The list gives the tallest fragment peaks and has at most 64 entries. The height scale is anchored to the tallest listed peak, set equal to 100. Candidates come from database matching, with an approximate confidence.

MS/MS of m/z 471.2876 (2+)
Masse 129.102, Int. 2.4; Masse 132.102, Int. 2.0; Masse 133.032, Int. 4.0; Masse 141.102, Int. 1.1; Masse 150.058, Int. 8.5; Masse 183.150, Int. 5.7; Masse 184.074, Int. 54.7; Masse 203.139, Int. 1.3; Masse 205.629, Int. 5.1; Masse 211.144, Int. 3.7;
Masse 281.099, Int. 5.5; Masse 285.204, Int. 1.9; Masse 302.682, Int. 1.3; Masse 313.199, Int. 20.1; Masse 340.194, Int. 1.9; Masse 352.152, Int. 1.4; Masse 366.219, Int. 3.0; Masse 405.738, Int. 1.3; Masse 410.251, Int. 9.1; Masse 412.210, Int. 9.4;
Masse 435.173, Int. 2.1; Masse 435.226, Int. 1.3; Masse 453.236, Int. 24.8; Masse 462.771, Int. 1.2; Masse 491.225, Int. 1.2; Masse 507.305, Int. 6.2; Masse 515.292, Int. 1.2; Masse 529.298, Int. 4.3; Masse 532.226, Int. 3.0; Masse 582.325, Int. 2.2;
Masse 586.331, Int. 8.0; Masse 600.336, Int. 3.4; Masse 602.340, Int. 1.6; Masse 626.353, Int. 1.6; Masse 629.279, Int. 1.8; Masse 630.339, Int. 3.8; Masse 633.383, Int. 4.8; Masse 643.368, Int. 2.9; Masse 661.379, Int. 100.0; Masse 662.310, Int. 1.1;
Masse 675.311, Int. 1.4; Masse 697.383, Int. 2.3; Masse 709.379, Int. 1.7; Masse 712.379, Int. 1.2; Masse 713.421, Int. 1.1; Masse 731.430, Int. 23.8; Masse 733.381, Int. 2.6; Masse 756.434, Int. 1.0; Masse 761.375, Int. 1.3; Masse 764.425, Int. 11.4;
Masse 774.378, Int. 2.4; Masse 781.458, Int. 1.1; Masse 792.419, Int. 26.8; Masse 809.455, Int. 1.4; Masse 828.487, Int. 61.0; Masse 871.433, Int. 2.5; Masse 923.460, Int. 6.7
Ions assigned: 132.10 [y1]; 203.14 [y2]; 731.43 [y7]; 366.22 [y7 2+]; 828.49 [y8]; 211.14 [b2]; 626.35 [b6]; 405.74 [b8 2+]; 713.42 [y7-H2O]; 183.15 [a2]; 462.77 [parent-NH3 2+]
Putative IDs:
1. LPETKGIAL	0.35
2. IPPTTTKAL	0.35
3. none of these	0.30
Measured neutral mass: 940.561 Da

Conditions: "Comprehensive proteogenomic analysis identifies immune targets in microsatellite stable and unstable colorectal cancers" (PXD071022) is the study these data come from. Source organism: Homo sapiens. There was no protease digestion in this experiment. Mass spectrometer: Orbitrap Ascend.